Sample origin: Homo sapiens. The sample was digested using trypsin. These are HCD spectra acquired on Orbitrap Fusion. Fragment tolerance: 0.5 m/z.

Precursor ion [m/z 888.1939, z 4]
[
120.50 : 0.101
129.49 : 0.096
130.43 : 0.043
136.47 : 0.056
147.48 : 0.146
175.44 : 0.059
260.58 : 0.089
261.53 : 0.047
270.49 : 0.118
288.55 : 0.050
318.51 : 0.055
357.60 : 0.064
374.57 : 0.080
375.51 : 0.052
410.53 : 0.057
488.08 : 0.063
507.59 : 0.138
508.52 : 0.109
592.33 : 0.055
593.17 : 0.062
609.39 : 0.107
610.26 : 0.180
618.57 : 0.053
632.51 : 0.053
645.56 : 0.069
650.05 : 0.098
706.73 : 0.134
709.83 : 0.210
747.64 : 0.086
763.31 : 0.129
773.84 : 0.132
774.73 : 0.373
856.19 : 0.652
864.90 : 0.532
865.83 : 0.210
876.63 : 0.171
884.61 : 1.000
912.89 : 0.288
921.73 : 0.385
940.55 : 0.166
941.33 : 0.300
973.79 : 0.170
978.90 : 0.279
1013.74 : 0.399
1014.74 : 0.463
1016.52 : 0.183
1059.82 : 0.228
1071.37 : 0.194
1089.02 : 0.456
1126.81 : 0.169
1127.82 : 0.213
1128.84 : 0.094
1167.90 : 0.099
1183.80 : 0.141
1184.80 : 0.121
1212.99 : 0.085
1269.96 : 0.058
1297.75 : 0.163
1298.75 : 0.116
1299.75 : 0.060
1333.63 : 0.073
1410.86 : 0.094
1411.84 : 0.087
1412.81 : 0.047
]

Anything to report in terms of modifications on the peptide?
Negative.

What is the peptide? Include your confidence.
SSLSEKGRQEDAEEYLGFILNGLHEEMLNLK (near certain)

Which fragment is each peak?
  175.44 b2
  374.57 y3 or y6^2+
  507.59 y8^2+
  609.39 b11^2+
  618.57 y5
  632.51 b6
  709.83 b13^2+
  747.64 y6
  864.90 y15^2+
  876.63 y7
  940.55 b17^2+
  973.79 b9 or y25^3+
  1013.74 y8
  1126.81 y9
  1183.80 y10
  1184.80 y10 isotope
  1212.99 b22^2+
  1297.75 y11
  1298.75 y11 isotope
  1410.86 y12
  1411.84 y12 isotope